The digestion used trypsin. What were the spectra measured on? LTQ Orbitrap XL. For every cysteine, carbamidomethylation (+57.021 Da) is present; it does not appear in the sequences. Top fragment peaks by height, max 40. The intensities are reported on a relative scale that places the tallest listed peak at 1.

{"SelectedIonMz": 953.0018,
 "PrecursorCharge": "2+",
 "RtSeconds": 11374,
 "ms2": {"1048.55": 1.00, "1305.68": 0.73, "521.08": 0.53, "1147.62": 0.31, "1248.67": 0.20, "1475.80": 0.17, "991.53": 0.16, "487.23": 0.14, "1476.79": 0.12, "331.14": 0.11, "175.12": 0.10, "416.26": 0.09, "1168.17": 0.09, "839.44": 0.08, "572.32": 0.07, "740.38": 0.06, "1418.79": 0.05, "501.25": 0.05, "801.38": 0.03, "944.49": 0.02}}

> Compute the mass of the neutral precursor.
Evaluating 2 × (m/z − 1.00728) gives 1903.989 Da.

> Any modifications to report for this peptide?
No.

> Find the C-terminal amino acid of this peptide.
Arginine, R.

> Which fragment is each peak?
175.12 -> y1 +R; 416.26 -> y3 +LQ; 991.53 -> y9; 1048.55 -> y10 +G; 1147.62 -> y11 +V; 1248.67 -> y12 +T; 1305.68 -> y13 +G; 1418.79 -> y14 +L; 1475.80 -> y15 +G; 487.23 -> b5; 740.38 -> b8-H2O; 839.44 -> b9-H2O; 944.49 -> prec-NH3++; 331.14 -> internal GIC

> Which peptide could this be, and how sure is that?
VGICGLGTVGGGTFNVLQR
Chance of being right: 0.99
Not ruled out: none found

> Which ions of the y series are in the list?
y1, y3, y9, y10, y11, y12, y13, y14 and y15.

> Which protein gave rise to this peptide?
Homoserine dehydrogenase (hom, Q88MU8), residues 6 to 24.